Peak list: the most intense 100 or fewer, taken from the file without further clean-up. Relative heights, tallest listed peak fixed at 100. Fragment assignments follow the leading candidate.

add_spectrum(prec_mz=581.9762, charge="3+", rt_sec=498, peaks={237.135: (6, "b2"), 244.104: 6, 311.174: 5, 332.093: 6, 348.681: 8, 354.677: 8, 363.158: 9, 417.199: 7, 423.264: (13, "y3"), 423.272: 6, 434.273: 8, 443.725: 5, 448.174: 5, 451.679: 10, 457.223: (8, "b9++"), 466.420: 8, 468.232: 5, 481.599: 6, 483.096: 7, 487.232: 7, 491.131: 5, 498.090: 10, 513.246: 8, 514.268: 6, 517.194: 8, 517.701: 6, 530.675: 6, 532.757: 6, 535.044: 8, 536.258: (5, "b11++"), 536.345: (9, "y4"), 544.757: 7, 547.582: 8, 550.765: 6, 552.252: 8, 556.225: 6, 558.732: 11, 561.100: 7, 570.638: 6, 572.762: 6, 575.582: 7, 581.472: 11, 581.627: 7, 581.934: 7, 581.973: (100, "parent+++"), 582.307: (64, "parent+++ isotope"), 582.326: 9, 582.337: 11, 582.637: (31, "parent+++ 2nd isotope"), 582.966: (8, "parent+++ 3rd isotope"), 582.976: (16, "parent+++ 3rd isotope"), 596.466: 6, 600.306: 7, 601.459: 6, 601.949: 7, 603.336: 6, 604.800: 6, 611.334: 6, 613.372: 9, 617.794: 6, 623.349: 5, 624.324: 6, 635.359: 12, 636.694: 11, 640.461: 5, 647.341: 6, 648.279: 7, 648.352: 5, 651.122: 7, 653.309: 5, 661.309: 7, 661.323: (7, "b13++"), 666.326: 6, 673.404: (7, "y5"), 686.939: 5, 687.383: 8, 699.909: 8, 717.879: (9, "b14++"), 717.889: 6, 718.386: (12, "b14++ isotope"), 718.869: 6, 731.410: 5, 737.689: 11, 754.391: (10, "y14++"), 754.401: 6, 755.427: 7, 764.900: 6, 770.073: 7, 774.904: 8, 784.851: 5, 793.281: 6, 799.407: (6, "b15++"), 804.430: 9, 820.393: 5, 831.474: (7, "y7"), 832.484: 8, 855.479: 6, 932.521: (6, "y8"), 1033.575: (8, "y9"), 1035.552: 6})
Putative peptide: HVDSGKSTTTGHLIYK (0.99)
PTMs: none
Chemical formula: C76H122N22O25
Calculated monoisotopic mass: 1742.8951 Da
Explained intensity: 37%
Bond coverage: 9 of 15
Measured neutral mass: 1742.907 Da
Residues whose order the peaks leave open: H1-V2, D3-S7, T10-G11

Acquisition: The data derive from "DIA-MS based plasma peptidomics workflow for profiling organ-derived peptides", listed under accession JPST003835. The specimen is from Mus musculus. The study builds a DIA-MS peptidomics workflow for mouse plasma, using organ-derived peptides to make empirical spectral libraries. Peptide extracts from plasma and eleven organs were acquired by DDA and DIA, used to build libraries, and then applied to plasma DIA data. Sample conditions: material: liver; extract: endogenous peptide extract. Enzyme: none (no digestion step). Measurements were performed with timsTOF HT as the instrument.